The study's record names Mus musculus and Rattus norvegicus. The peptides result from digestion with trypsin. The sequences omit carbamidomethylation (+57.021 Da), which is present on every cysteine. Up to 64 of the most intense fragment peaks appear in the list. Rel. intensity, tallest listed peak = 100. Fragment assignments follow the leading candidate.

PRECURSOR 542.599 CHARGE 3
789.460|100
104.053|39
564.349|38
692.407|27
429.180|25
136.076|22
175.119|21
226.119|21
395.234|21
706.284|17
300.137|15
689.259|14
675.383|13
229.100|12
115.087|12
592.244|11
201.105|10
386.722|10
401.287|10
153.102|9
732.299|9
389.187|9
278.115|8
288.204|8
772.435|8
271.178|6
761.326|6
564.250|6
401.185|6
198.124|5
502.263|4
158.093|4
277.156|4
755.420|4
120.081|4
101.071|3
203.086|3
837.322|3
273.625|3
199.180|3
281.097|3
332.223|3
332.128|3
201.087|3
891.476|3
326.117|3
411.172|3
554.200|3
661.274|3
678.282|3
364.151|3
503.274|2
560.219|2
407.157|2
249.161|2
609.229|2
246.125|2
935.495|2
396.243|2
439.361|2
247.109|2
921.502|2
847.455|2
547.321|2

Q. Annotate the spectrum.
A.
- y1, 175.119
- y2, 288.204
- y3, 401.287
- y4, 564.349
- y5, 692.407
- y6, 789.460
- y6²⁺, 395.234
- b2, 229.100
- b3, 300.137
- b4, 429.180
- b5, 592.244
- b6, 706.284
- b7, 837.322
- y1-NH3, 158.093
- y2-NH3, 271.178
- y4-NH3, 547.321
- y5-NH3, 675.383
- y6-NH3, 772.435
- y6-NH3²⁺, 386.722
- b4-H2O, 411.172
- b6-NH3, 689.259
- a2, 201.105
- a4, 401.185
- a5, 564.250
- int. PQ-CO, 198.124
- int. AE, 201.087
- int. MA, 203.086
- int. PQ, 226.119
- int. YI-CO, 249.161
- int. YI, 277.156
- int. YN, 278.115
- int. MAE, 332.128
- int. AEY, 364.151
- int. EYN, 407.157
- int. PQYI, 502.263
- immonium Q, 101.071
- immonium M, 104.053
- immonium Y, 136.076

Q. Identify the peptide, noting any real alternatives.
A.
1) PMAEYNMPQYILR: very high

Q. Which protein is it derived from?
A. Receptor-type tyrosine-protein phosphatase S (Ptprs, B0V2N1, Mus musculus), residues 1768 to 1780; the same sequence is also encoded elsewhere (other genes: 10).

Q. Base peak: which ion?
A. At m/z 789.460: y6, corresponding to the last 6 residues (PQYILR), charge 1+.

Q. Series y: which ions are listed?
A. y1, y2, y3, y4, y5 and y6.

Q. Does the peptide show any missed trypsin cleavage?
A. No.